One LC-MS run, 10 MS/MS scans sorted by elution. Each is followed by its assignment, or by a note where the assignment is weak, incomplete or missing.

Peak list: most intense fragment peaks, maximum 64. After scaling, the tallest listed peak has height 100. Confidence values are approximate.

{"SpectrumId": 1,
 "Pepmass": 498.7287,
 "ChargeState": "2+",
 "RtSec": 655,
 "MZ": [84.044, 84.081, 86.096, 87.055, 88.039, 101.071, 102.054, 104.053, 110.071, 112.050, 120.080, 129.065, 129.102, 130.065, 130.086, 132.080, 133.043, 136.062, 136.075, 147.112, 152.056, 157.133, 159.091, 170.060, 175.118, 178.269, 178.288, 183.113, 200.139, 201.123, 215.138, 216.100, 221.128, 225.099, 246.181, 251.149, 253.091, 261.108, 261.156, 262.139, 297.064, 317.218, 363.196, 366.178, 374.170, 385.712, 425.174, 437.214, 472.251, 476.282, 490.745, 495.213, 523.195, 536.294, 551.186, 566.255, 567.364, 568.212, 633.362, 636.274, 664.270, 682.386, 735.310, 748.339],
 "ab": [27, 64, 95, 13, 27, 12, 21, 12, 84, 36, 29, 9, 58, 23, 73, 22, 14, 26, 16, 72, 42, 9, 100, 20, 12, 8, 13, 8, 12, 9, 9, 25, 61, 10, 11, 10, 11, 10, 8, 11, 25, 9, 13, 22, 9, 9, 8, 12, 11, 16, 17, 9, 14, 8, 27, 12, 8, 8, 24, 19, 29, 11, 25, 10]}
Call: no reliable match

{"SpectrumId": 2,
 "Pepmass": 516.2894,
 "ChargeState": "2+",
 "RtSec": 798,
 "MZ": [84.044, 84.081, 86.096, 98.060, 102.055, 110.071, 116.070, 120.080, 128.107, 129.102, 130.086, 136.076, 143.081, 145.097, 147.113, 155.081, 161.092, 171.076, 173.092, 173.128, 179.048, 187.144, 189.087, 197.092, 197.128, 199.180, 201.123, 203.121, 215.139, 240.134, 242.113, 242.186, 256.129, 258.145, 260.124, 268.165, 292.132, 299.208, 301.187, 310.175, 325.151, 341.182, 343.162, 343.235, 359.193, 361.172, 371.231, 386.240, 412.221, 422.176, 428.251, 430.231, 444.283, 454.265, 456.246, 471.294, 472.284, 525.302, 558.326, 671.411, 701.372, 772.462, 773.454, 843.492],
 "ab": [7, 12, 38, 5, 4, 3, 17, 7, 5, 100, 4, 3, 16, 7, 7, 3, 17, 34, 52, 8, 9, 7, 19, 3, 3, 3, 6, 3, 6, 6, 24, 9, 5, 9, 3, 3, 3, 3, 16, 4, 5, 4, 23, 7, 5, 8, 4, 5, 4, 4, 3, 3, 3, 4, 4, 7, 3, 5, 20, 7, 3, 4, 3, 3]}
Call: STATISGLKPG
Conf.: very high
Modified residues: none | Mass error: -1.6 ppm | Intensity explained: 59% | Bonds covered: 7 of 10 | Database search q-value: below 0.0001 | Cleavage: one end was not made by the enzyme
Assignments:
173.092  y2
301.187  y3
471.294  y5
558.326  y6
671.411  y7
772.462  y8
843.492  y9
189.087  b2
260.124  b3
361.172  b4
155.081  y2-H2O
454.265  y5-NH3
171.076  b2-H2O
242.113  b3-H2O
343.162  b4-H2O
456.246  b5-H2O
161.092  a2
173.128  internal IS-CO
187.144  internal TI-CO
197.128  internal TI-H2O
201.123  internal IS
215.139  internal TI
240.134  internal ISG-H2O
242.186  internal LK
258.145  internal ISG
299.208  internal GLK
359.193  internal TISG
371.231  internal ISGL
386.240  internal SGLK
84.081  immonium K-NH3
86.096  immonium L/I

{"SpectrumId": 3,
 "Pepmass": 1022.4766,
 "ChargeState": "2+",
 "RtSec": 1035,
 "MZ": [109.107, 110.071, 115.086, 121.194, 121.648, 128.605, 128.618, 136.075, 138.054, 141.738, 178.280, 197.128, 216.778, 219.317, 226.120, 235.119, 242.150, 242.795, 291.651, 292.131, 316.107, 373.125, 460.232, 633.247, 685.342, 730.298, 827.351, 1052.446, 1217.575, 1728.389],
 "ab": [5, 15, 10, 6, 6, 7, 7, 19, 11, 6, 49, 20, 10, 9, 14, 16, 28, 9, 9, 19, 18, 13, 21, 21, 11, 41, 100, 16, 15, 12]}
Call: AAVYQPQPHPQPPPYGHC[Carbamidomethyl]
Conf.: high
Modified residues: carbamidomethylation on C18 | Mass error: -1.7 ppm | Intensity explained: 64% | Bonds covered: 6 of 17 | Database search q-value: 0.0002 | Cleavage: one end was not made by the enzyme
Assignments:
316.107  y2
373.125  y3
633.247  y5
730.298  y6
827.351  y7
242.150  b3
115.086  a2
226.120  internal QP
235.119  internal PH
292.131  internal YQ
460.232  internal PQPH
685.342  internal PQPHPQ
110.071  immonium H
136.075  immonium Y

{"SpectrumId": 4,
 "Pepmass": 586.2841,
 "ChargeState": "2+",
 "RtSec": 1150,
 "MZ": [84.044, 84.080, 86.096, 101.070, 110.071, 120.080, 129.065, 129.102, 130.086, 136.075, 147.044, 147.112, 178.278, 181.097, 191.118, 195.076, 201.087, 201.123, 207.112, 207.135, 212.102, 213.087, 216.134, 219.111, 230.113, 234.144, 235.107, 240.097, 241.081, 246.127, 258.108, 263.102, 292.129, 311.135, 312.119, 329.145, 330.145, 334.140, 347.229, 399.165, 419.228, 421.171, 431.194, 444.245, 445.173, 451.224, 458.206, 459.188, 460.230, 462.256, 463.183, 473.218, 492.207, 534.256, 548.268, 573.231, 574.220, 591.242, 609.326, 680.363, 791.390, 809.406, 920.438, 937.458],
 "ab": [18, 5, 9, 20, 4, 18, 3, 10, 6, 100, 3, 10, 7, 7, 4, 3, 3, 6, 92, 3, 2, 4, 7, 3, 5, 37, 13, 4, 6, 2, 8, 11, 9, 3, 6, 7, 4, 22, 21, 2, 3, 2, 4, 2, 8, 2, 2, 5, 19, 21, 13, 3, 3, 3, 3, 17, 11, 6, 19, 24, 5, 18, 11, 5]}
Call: AYQEAFDISK
Conf.: very high
Modified residues: none | Mass error: -1.8 ppm | Intensity explained: 83% | Bonds covered: 8 of 9 | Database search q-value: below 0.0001 | Cleavage: one end was not made by the enzyme
Assignments:
147.112  y1
234.144  y2
347.229  y3
462.256  y4
609.326  y5
680.363  y6
809.406  y7
937.458  y8
235.107  b2
492.207  b4
129.102  y1-H2O
130.086  y1-NH3
216.134  y2-H2O
444.245  y4-H2O
791.390  y7-H2O
920.438  y8-NH3
460.230  y8-H2O²⁺
207.112  a2
191.118  internal AF-CO
201.087  internal EA
201.123  internal IS
219.111  internal AF
230.113  internal QE-CO
240.097  internal QE-H2O
258.108  internal QE
263.102  internal FD
292.129  internal YQ
311.135  internal QEA-H2O
329.145  internal QEA
334.140  internal AFD
421.171  internal YQE
463.183  internal EAFD
84.044  immonium E-H2O
84.080  immonium K-NH3
86.096  immonium L/I
101.070  immonium Q
120.080  immonium F
136.075  immonium Y

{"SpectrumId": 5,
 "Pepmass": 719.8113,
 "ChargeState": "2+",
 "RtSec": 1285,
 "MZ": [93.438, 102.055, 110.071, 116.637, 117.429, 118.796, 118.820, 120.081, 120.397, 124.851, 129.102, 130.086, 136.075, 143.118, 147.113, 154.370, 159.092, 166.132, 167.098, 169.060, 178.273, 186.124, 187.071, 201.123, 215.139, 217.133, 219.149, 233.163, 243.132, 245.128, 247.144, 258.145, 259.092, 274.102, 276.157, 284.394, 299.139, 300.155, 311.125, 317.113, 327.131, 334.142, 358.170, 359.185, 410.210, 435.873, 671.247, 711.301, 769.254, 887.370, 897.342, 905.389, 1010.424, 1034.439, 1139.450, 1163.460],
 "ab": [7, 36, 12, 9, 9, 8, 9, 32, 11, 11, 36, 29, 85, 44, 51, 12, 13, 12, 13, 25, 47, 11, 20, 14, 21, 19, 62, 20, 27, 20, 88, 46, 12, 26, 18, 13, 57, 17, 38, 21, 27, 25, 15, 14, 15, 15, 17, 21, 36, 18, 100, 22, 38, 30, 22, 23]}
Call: EGLELPEDEEEK and a sodium ion in place of a proton (+21.982 Da), position not fixed by the fragments
Conf.: high
Assignments:
147.113  y1
276.157  y2
671.247  y5
897.342  y7
1010.424  y8
1139.450  y9
187.071  b2
300.155  b3
905.389  b8
1034.439  b9
1163.460  b10
129.102  y1-H2O
130.086  y1-NH3
258.145  y2-H2O
169.060  b2-H2O
887.370  b8-H2O
102.055  a1
711.301  p-NH3²⁺

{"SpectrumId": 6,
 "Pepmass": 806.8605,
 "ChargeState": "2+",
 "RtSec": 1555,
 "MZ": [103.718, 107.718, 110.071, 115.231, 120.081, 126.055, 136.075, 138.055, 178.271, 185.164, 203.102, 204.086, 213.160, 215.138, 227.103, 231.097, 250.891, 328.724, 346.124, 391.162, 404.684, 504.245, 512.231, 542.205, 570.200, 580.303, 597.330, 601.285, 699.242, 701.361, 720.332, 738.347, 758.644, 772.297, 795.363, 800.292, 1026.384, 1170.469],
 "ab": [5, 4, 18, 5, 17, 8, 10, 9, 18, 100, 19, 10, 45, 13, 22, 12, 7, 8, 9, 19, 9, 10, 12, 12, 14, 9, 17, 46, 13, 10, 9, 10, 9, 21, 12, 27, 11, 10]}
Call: VLTEDEMGHPEIGDA
Conf.: high
Modified residues: none | Mass error: -1.4 ppm | Intensity explained: 53% | Bonds covered: 5 of 14 | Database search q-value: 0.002 | Cleavage: one end was not made by the enzyme
Assignments:
601.285  y6
738.347  y7
795.363  y8
1170.469  y11
213.160  b2
720.332  y7-H2O
185.164  a2
203.102  internal TE-CO
215.138  internal LT
227.103  internal PE
231.097  internal TE
346.124  internal TED
110.071  immonium H

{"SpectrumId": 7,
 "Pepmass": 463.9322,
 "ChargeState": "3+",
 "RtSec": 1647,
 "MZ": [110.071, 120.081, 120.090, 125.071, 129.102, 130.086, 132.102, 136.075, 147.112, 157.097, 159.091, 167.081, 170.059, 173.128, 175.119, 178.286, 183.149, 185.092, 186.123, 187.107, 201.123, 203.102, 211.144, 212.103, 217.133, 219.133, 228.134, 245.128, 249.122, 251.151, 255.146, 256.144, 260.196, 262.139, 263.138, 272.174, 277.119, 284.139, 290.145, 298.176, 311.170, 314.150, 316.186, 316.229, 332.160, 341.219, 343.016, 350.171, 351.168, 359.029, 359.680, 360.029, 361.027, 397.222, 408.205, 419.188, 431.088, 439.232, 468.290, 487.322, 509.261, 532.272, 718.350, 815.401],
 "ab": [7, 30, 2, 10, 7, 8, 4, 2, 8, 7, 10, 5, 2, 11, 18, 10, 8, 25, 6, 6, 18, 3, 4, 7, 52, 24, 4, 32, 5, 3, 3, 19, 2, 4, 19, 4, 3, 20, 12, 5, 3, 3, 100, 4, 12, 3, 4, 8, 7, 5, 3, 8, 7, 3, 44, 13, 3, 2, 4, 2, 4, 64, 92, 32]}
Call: PNVQVDHLNLLK
Conf.: moderate
Assignments:
147.112  y1
260.196  y2
487.322  y4
212.103  b2
311.170  b3
439.232  b4
509.261  b9²⁺
129.102  y1-H2O
130.086  y1-NH3
110.071  immonium H

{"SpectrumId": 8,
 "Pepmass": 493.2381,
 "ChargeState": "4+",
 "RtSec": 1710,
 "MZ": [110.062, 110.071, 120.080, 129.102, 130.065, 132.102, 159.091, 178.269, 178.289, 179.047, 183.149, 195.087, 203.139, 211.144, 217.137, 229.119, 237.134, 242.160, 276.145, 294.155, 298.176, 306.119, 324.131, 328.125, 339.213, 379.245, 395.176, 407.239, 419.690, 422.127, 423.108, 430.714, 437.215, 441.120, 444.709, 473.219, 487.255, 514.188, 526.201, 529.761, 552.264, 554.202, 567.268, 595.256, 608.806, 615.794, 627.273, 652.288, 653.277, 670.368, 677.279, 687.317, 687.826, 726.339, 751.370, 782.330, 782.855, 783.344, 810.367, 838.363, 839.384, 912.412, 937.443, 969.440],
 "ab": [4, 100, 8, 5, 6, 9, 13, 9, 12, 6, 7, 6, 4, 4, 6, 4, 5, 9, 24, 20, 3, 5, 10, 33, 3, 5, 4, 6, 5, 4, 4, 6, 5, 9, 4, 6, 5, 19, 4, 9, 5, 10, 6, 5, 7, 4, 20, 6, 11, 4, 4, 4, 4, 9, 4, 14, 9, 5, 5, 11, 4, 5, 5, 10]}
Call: LGVHPLSC[Carbamidomethyl]HGWVLGEHGD
Conf.: high
Modified residues: carbamidomethylation on C8 | Mass error: -1.6 ppm | Intensity explained: 49% | Bonds covered: 8 of 17 | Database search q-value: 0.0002 | Cleavage: one end was not made by the enzyme
Assignments:
328.125  y3
514.188  y5
627.273  y6
726.339  y7
912.412  y8
969.440  y9
677.279  y12²⁺
407.239  b4
529.761  b10²⁺
379.245  a4
294.155  internal GVH
298.176  internal PLS
306.119  internal GEH-H2O
324.131  internal GEH
437.215  internal LGEH
652.288  internal PLSC[Carbamidomethyl]HG
110.071  immonium H
159.091  immonium W

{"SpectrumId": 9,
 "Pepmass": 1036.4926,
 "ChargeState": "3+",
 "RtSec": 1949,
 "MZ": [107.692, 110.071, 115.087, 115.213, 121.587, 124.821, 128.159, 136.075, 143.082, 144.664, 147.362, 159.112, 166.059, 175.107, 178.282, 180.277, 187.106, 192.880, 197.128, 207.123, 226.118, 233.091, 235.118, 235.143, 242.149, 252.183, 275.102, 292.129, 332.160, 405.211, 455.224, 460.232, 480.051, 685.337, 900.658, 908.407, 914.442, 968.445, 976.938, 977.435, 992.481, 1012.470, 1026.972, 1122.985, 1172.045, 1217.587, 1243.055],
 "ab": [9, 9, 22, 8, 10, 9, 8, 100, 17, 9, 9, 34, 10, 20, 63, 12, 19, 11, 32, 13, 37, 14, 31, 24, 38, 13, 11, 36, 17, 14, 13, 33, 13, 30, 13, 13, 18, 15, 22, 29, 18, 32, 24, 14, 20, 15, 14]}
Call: AAVYQPQPHPQPPPYGHC[Carbamidomethyl]VTDSGVVYSVG
Conf.: high
Modified residues: carbamidomethylation on C18 | Mass error: -1.5 ppm | Intensity explained: 31% | Bonds covered: 7 of 28 | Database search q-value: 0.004 | Cleavage: one end was not made by the enzyme
Assignments:
175.107  y2
143.082  b2
242.149  b3
405.211  b4
992.481  b9
1217.587  b11
1243.055  b23²⁺
115.087  a2
455.224  internal PPPY
685.337  internal PQPHPQ
110.071  immonium H
136.075  immonium Y

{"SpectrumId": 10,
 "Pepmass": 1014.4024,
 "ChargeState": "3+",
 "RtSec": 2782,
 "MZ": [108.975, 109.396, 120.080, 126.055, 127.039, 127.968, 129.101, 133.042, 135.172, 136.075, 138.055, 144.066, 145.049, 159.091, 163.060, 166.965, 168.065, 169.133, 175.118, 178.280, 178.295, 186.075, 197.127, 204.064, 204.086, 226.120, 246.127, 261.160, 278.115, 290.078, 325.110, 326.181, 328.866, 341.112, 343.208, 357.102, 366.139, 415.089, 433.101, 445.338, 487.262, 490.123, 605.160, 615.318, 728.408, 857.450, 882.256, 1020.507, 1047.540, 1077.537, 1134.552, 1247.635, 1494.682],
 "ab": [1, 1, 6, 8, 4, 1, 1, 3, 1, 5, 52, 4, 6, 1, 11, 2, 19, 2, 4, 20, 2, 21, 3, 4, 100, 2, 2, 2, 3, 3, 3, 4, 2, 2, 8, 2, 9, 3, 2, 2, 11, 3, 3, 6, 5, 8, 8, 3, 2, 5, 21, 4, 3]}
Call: C[Pyro-carbamidomethyl]SSDGDNYGATC[Carbamidomethyl]EFSC[Carbamidomethyl]IGGYELQGSPAR
Conf.: moderate
Assignments:
175.118  y1
343.208  y3
487.262  y5
615.318  y6
728.408  y7
857.450  y8
1020.507  y9
1077.537  y10
1134.552  y11
1247.635  y12
1494.682  y14
433.101  b4
490.123  b5
882.256  b8
326.181  y3-NH3
415.089  b4-H2O
290.078  a3
278.115  internal GGY
120.080  immonium F
133.042  immonium C(cam)
136.075  immonium Y

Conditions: Sample species: Homo sapiens. The study asks how leader and follower cell subpopulations, isolated from a collectively invading cancer cell population by image-guided selection (SaGA), communicate during cooperative invasion. Conditioned media from the two subpopulations were compared by label-free proteomics to define differences in their secreted proteins. Experimental condition: material: conditioned medium; strain: leader subpopulation. Digestion was done with trypsin. Instrument = Thermo Orbitrap Fusion Lumos Tribrid; fragmentation = HCD.